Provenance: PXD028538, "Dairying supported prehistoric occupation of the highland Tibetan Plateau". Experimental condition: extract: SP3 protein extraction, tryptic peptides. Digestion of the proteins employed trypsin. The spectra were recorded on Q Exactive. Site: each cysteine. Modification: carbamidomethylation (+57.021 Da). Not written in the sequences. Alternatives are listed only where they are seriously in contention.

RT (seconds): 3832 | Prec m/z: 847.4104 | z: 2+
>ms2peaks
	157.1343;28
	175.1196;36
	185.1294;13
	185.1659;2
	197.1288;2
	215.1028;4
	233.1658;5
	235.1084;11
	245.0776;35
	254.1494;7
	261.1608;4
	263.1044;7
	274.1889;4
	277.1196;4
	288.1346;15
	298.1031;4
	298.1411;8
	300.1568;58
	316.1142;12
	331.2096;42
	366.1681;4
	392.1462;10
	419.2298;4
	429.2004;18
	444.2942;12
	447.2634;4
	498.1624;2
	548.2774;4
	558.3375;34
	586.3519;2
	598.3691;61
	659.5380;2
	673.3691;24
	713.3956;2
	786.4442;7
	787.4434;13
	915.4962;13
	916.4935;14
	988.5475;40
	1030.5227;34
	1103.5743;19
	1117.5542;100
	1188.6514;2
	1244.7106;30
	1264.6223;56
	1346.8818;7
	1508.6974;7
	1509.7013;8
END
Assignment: LMAEFADELDNLGVR selected as M+1 (favoured) or LAMEFADELDNLGVR selected as M+1 (outside chance)
The order of two neighbouring residues is in doubt.
Neutral mass: 1692.806 Da (M+1 peak)
Assignments (top candidate):
| m/z | ion |
|---|---|
| 175.12 | y1 |
| 274.19 | y2 |
| 298.10 | int ADE-H2O |
| 316.11 | int ADE |
| 331.21 | y3 |
| 429.20 | int ADEL |
| 444.29 | y4 |
| 558.34 | y5 |
| 673.37 | y6 |
| 786.44 | y7 |
| 787.44 | y7 M+1 |
| 915.50 | y8 |
| 916.49 | y8 M+1 |
| 1030.52 | y9 |